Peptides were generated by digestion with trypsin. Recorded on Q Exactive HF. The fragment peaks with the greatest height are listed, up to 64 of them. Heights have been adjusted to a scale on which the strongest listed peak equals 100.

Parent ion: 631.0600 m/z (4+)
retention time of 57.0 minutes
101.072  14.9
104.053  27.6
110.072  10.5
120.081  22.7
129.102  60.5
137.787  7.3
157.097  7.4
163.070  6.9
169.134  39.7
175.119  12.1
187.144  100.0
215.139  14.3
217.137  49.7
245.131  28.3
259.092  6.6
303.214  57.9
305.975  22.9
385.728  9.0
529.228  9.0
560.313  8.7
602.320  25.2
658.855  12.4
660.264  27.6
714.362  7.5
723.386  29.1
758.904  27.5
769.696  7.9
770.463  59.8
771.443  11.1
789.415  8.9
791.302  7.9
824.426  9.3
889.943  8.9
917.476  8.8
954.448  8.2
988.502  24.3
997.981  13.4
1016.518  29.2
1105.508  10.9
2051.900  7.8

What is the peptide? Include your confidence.
TLPSQSEMMAEISKAQEEIDKR (confident, 99%)

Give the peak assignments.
{"101.072": "Q immonium", "104.053": "M immonium", "175.119": "y1+", "187.144": "a2+", "215.139": "b2+", "259.092": "internal EE", "303.214": "y2+", "529.228": "internal PSQSE", "602.320": "y10++", "658.855": "y11++", "660.264": "internal PSQSEM", "723.386": "y12++", "758.904": "y13++", "769.696": "y20+++", "789.415": "y6+", "824.426": "y14++", "889.943": "y15++", "917.476": "y7+", "954.448": "y16++", "988.502": "y8+", "997.981": "y17++", "1105.508": "y19++"}

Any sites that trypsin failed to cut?
Yes, 2; the enzyme did not cut after K14 and K21.

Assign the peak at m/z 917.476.
The ion at m/z 917.476 is y7+, corresponding to the last 7 residues (QEEIDKR), charge 1+.

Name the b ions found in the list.
b2.

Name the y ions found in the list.
y1, y2, y6, y7, y8, y10, y11, y12, y13, y14, y15, y16, y17, y19 and y20.